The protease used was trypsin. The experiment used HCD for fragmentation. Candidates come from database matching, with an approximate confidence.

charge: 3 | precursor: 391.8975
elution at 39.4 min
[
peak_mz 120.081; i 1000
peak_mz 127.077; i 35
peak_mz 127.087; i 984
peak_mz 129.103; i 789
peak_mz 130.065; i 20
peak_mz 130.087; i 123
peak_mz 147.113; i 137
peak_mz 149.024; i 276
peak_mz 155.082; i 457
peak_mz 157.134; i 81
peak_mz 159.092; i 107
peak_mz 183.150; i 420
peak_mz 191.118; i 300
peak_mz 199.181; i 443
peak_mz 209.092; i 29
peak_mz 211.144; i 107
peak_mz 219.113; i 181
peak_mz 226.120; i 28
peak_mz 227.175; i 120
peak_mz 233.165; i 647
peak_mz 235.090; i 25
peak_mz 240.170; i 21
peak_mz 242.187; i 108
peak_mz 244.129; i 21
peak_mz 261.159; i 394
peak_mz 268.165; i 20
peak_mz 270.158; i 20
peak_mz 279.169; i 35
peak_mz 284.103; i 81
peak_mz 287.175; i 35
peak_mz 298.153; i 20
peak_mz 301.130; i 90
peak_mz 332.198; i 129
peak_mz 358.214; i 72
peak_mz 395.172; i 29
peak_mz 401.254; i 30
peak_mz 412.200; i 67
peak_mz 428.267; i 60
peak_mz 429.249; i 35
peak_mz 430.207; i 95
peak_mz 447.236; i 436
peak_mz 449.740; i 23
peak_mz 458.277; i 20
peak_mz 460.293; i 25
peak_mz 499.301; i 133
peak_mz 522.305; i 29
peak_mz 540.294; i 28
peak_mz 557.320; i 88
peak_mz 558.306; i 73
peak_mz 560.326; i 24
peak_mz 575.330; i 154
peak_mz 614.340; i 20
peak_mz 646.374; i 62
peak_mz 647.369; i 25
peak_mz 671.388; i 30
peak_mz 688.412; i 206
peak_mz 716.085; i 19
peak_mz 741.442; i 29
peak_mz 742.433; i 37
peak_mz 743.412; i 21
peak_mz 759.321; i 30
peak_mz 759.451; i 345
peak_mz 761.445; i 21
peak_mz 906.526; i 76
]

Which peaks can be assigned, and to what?
- y1 +K, 147.113
- y2 +N, 261.159
- y3 +W, 447.236
- y4 +K, 575.330
- y5 +L, 688.412
- y6 +A, 759.451
- y7 +F, 906.526
- b2 +GP, 155.082
- b3 +I, 268.165
- y1-H2O, 129.103
- y1-NH3, 130.087
- y2-NH3, 244.129
- y3-NH3, 430.207
- y4-H2O, 557.320
- y4-NH3, 558.306
- y5-NH3, 671.388
- y6-NH3, 742.433
- a2, 127.087
- a3, 240.170
- internal PI-CO, 183.150
- internal FA-CO, 191.118
- internal PI, 211.144
- internal FA, 219.113
- internal LK, 242.187
- internal WN, 301.130
- internal IFA, 332.198
- internal PIF, 358.214
- internal LKW, 428.267
- internal PIFA, 429.249
- internal FALK, 460.293
- internal ALKW, 499.301
- immonium F, 120.081
- immonium W, 159.092

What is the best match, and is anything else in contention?
GPIFALKWNK
How sure: 99%
Other contenders: none found

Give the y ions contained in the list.
y1, y2, y3, y4, y5, y6 and y7.

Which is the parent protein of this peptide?
F-box-like/WD repeat-containing protein TBL1Y (TBL1Y, Q9BQ87), residues 277 to 286 (other genes whose proteins hold it: 1).

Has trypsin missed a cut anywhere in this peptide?
Yes, 1; the enzyme did not cut after K7.

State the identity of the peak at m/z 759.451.
The peak at m/z 759.451 belongs to y6, i.e. the last 6 residues (ALKWNK), charge 1+.